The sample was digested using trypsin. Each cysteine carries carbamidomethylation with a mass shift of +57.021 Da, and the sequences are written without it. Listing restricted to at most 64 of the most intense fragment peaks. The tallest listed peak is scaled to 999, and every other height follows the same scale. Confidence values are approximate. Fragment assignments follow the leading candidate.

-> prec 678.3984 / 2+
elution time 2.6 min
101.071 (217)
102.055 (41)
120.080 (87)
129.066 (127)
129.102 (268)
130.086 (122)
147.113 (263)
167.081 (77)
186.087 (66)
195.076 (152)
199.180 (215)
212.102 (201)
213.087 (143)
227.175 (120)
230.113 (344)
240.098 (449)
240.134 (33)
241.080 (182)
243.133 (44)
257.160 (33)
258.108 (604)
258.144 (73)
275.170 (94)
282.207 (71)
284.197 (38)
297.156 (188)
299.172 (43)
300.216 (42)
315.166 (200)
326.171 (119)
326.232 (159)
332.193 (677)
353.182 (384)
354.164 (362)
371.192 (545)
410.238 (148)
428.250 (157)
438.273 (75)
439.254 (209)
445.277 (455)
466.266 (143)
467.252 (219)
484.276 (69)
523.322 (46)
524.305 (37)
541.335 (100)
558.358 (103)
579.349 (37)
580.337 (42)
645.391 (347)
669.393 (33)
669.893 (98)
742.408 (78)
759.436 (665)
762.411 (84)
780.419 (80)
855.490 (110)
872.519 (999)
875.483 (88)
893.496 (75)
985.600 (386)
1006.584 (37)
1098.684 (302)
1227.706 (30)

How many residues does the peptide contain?
12 amino acid residues.

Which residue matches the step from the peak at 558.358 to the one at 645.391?
Delta = 87.033; match: serine (S) (residue mass 87.032).

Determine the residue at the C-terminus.
K = lysine.

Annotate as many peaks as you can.
147.11 is y1; 275.17 is y2; 332.19 is y3; 445.28 is y4; 558.36 is y5; 645.39 is y6; 759.44 is y7; 872.52 is y8; 985.60 is y9; 1098.68 is y10; 258.11 is b2; 371.19 is b3; 484.28 is b4; 129.10 is y1-H2O; 130.09 is y1-NH3; 257.16 is y2-H2O; 258.14 is y2-NH3; 315.17 is y3-NH3; 428.25 is y4-NH3; 541.34 is y5-NH3; 742.41 is y7-NH3; 855.49 is y8-NH3; 240.10 is b2-H2O; 241.08 is b2-NH3; 353.18 is b3-H2O; 354.16 is b3-NH3; 466.27 is b4-H2O; 467.25 is b4-NH3; 579.35 is b5-H2O; 580.34 is b5-NH3; 780.42 is b7-H2O; 1006.58 is b9-H2O; 101.07 is a1; 230.11 is a2; 669.39 is prec-H2O++; 186.09 is int. GQ; 199.18 is int. LI-CO; 227.18 is int. LI; 243.13 is int. EL; 284.20 is int. IIG; 299.17 is int. IGQ; 102.06 is Imm-E

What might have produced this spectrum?
QELILNSIIGQK
Est. probability: 0.99

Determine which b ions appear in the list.
b2, b3 and b4.